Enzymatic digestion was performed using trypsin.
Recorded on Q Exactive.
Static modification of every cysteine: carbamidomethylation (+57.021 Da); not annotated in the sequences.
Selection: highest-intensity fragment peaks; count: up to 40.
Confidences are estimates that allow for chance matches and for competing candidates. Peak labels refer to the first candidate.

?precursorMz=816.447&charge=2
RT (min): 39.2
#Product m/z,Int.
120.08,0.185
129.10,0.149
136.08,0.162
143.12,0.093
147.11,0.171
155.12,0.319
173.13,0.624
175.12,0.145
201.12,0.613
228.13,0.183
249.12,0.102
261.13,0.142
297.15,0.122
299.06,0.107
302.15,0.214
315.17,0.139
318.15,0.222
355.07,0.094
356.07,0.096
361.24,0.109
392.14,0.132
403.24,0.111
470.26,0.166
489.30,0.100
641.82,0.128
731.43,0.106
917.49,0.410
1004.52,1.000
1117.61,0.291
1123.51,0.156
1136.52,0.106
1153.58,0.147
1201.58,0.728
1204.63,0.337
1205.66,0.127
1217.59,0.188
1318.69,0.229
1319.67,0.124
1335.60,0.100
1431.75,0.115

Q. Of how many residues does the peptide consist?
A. It has 15 residues.

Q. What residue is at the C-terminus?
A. Lysine, symbol K.

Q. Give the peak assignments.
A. [(147.11, "y1 +K"), (361.24, "y3 +TL"), (489.30, "y4 +Q"), (731.43, "y6 +EL"), (917.49, "y8 +GE"), (1004.52, "y9 +S"), (1117.61, "y10 +L"), (1204.63, "y11 +S"), (1318.69, "y12 +N"), (1431.75, "y13 +L"), (201.12, "b2 +SI"), (129.10, "y1-H2O"), (173.13, "a2"), (228.13, "internal LN"), (297.15, "internal LNS-H2O"), (315.17, "internal LNS")]

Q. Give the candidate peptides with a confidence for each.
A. SILNSLSGEELQTLK (near certain, 99%)

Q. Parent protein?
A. Family with sequence similarity 114 member A2 (A0A8C0Q9W4), residues 266 to 280; it is shared, with other genes numbering 3.

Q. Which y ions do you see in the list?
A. y1, y3, y4, y6, y8, y9, y10, y11, y12 and y13.

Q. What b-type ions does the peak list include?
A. b2.

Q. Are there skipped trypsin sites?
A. Missed sites: 0.